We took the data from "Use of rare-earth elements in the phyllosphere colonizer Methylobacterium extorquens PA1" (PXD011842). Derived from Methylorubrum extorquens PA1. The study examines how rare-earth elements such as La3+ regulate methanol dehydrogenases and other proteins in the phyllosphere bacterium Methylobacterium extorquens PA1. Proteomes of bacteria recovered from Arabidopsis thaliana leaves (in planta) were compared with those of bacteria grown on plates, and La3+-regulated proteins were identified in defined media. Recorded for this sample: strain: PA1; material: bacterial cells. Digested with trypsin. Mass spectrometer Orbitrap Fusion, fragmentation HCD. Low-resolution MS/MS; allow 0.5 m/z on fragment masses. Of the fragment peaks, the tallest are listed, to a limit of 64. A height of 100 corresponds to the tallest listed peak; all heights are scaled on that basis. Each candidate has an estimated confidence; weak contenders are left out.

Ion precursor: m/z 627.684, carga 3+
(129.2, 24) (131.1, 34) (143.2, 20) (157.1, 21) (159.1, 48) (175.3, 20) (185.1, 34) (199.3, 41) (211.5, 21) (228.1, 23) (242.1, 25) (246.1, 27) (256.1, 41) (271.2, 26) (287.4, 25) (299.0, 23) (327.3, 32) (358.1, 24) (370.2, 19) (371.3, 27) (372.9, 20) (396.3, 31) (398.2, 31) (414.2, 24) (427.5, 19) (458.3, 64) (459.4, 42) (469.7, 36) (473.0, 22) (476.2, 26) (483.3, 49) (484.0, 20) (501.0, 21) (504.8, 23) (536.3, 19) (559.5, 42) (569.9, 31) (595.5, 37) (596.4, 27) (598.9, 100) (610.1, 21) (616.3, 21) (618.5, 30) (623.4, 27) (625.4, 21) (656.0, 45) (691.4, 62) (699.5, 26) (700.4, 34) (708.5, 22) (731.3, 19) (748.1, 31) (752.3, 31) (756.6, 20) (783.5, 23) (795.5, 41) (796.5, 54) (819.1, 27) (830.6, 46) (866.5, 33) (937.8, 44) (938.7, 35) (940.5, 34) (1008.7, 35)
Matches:
- TGSAALALGMAAASIHGLLR	near certain
Chemical formula: C81H141N25O24S | Calculated monoisotopic mass: 1880.0302 Da | Matched intensity: 30% | Backbone bonds with an ion: 11 of 19 | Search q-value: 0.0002 | Measured neutral mass: 1880.030 Da | Order not fixed by the main ion series: T1-G2, A4-L8, G9-M10, G17-L19
Labelled peaks:
(129.2, 24)[?] (131.1, 34)[a2] (143.2, 20)[?] (157.1, 21)[y1-H2O] (159.1, 48)[b2] (175.3, 20)[y1] (185.1, 34)[?] (199.3, 41)[?] (211.5, 21)[?] (228.1, 23)[b3-H2O] (242.1, 25)[?] (246.1, 27)[b3] (256.1, 41)[?] (271.2, 26)[?] (287.4, 25)[?] (299.0, 23)[?] (327.3, 32)[?] (358.1, 24)[?] (370.2, 19)[b5-H2O] (371.3, 27)[?] (372.9, 20)[?] (396.3, 31)[?] (398.2, 31)[?] (414.2, 24)[?] (427.5, 19)[?] (458.3, 64)[y4] (459.4, 42)[?] (469.7, 36)[?] (473.0, 22)[b11^2] (476.2, 26)[?] (483.3, 49)[?] (484.0, 20)[?] (501.0, 21)[?] (504.8, 23)[y10^2] (536.3, 19)[?] (559.5, 42)[?] (569.9, 31)[?] (595.5, 37)[y5] (596.4, 27)[?] (598.9, 100)[y12^2] (610.1, 21)[?] (616.3, 21)[?] (618.5, 30)[?] (623.4, 27)[?] (625.4, 21)[?] (656.0, 45)[?] (691.4, 62)[?] (699.5, 26)[?] (700.4, 34)[?] (708.5, 22)[y6] (731.3, 19)[?] (748.1, 31)[?] (752.3, 31)[?] (756.6, 20)[?] (783.5, 23)[?] (795.5, 41)[y7] (796.5, 54)[?] (819.1, 27)[?] (830.6, 46)[?] (866.5, 33)[y8] (937.8, 44)[y9] (938.7, 35)[?] (940.5, 34)[?] (1008.7, 35)[y10]